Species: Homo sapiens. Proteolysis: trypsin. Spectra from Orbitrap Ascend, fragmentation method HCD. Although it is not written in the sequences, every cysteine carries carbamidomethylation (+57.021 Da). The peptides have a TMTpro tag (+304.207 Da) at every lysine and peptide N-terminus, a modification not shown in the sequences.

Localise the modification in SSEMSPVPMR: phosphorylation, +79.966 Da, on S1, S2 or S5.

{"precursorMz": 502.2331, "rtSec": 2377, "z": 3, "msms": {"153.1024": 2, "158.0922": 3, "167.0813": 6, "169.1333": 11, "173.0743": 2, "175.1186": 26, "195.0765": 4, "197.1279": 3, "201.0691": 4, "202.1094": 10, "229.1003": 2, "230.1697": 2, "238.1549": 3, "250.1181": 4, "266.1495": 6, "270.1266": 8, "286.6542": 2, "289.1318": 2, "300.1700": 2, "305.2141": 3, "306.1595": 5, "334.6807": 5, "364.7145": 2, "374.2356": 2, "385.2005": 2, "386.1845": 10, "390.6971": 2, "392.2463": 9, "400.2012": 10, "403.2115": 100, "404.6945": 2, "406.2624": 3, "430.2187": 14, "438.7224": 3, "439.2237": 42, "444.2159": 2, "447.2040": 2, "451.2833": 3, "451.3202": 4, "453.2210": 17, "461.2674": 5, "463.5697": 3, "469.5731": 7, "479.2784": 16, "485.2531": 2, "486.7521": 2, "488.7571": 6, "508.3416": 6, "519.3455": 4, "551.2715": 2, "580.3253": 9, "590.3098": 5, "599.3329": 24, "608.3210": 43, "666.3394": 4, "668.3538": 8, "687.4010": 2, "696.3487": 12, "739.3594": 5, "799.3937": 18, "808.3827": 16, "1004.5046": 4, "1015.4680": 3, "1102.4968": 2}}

Localization to S5 is in line with b2 at 479.2784, b3 at 608.3210 and b4 at 739.3594; localization to S2 is not. Judged by b1 at 392.2463, b2 at 479.2784 and b3 at 608.3210, the fit is to S5 and not to S1. Site: S5. Peptide: SSEMS[Phospho]PVPMR.

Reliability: 99%
Marked peaks: 403.2115 (y3), 608.3210 (b3), 175.1186 (y1), 599.3329 (y5), 799.3937 (y7-H3PO4), 479.2784 (b2), 808.3827 (b5-H3PO4), 169.1333 (internal PV-CO), 400.2012 (y7-H3PO4++), 202.1094 (y3++), 386.1845 (y3-NH3), 580.3253 (a3), 392.2463 (b1), 668.3538 (y6-H3PO4), 469.5731 (p-H3PO4+++), 461.2674 (b2-H2O), 334.6807 (y6-H3PO4++), 590.3098 (b3-H2O), 739.3594 (b4), 306.1595 (y2), 1004.5046 (b7-H3PO4), 158.0922 (y1-NH3), 1015.4680 (y9-H3PO4), 305.2141 (intact tag), 197.1279 (internal PV), 451.2833 (a2), 289.1318 (y2-NH3), 300.1700 (y5++), 229.1003 (internal PM), 385.2005 (y3-H2O), 485.2531 (y4-NH3)